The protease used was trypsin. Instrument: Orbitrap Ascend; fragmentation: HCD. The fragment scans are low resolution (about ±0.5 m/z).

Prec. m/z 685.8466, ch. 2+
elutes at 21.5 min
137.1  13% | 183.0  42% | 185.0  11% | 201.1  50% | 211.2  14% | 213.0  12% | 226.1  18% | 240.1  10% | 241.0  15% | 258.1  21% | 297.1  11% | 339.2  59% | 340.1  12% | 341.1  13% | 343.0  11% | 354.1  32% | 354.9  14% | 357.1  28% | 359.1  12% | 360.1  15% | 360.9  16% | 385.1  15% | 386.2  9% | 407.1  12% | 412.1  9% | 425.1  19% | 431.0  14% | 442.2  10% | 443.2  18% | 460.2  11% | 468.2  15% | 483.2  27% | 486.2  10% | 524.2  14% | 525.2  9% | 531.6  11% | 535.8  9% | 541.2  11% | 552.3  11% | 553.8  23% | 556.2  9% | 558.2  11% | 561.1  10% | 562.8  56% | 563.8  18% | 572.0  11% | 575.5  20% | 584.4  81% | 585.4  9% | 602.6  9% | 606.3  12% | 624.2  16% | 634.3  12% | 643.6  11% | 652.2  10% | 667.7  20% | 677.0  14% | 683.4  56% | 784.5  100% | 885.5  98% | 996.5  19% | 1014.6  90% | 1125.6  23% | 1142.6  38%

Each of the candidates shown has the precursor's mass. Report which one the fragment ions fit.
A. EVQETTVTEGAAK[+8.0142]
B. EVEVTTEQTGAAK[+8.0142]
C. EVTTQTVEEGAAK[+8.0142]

The answer is EVQETTVTEGAAK[+8.0142], option A. Count of matched b and y ions: 14 for A, 8 for B and 8 for C.

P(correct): 99%
Fragment annotation:
137.1: y1-H2O
201.1: a2
211.2: b2-H2O
226.1: y2
297.1: y3
339.2: b3-H2O
354.1: y4
357.1: b3
468.2: b4-H2O
483.2: y5
486.2: b4
572.0: y11++
584.4: y6
585.4: y6 iso1
677.0: parent-H2O++
683.4: y7
784.5: y8
885.5: y9
1014.6: y10
1125.6: y11-NH3
1142.6: y11